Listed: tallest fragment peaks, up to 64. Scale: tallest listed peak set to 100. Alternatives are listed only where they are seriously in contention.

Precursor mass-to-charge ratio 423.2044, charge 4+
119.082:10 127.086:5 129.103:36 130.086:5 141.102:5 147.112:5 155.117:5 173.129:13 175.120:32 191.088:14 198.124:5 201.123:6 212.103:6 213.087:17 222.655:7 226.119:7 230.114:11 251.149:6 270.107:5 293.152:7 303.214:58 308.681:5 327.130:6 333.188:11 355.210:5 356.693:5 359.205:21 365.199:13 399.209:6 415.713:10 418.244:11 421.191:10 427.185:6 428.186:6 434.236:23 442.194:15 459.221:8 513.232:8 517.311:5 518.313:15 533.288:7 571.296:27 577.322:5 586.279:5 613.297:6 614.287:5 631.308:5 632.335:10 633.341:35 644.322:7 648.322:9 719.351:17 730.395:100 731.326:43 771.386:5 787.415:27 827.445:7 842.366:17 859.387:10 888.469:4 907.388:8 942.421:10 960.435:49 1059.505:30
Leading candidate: KSENATVTQC(+57.02)HTGTR, probability 99%
Mods: carbamidomethylation on C10; Error: -0.9 ppm; Backbone bonds with an ion: 9 of 14; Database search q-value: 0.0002; Measured neutral mass: 1688.788 Da
Fragment annotation: 175.120 [y(1)], 198.124 [b(2)-H2O], 230.114 [b(4)^2], 333.188 [y(3)], 421.191 [y(7)-H2O^2], 434.236 [y(4)], 442.194 [b(4)-NH3], 459.221 [b(4)], 513.232 [b(5)-NH3], 571.296 [y(5)], 613.297 [b(6)-H2O], 614.287 [b(6)-NH3], 631.308 [b(6)], 731.326 [y(6)], 842.366 [y(7)-NH3], 859.387 [y(7)], 942.421 [y(8)-H2O], 960.435 [y(8)], 1059.505 [y(9)]

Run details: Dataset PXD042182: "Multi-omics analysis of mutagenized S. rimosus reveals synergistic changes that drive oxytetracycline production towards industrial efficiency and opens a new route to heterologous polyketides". The material is from Streptomyces rimosus subsp. rimosus. Glass-bead lysis in ammonium bicarbonate, trifluoroethanol, DTT/iodoacetamide, trypsin digestion, SepPak cleanup; nanoLC C18 67 min gradient on Q Exactive Plus, data-dependent top 10 HCD; MaxQuant label-free quantification. Conditions of this sample: material: cells. The protein sample was treated with trypsin for digestion. The peak lists were processed by MaxQuant, which moves fragments of known charge to their 1+ m/z.